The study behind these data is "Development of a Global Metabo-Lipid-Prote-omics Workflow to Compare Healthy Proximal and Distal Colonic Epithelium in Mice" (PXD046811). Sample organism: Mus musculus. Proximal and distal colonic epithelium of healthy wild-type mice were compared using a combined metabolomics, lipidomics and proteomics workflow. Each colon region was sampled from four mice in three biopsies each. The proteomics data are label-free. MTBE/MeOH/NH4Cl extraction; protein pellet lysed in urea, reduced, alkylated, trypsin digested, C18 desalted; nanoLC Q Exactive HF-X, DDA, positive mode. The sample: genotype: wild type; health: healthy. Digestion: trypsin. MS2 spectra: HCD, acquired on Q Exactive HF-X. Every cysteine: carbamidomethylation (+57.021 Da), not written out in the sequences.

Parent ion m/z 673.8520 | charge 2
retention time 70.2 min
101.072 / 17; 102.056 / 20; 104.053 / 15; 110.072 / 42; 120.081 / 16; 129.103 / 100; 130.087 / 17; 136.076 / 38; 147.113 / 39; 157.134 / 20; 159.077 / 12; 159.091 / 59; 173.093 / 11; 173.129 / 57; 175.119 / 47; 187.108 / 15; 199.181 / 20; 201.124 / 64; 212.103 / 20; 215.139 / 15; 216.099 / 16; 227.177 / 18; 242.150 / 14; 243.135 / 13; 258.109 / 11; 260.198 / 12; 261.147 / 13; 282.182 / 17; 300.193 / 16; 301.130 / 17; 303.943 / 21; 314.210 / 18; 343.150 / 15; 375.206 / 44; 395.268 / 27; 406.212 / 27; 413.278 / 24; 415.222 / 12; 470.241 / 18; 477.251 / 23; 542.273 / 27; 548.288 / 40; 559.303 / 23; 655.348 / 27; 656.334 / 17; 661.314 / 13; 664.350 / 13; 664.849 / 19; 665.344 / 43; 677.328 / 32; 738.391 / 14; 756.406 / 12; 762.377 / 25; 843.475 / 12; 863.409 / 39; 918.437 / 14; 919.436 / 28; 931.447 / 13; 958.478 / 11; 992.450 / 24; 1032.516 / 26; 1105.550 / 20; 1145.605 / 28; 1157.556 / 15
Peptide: ELDIAM[+15.9949]IEQLR
Confidence: uncertain, 50%
Peak identities: 175.119 (y1); 665.344 (p-NH3++); 542.273 (b5); 102.056 (a1); 664.849 (p-H2O++); 101.072 (immonium Q); 104.053 (immonium M); 215.139 (a2); 243.135 (b2); 931.447 (b8)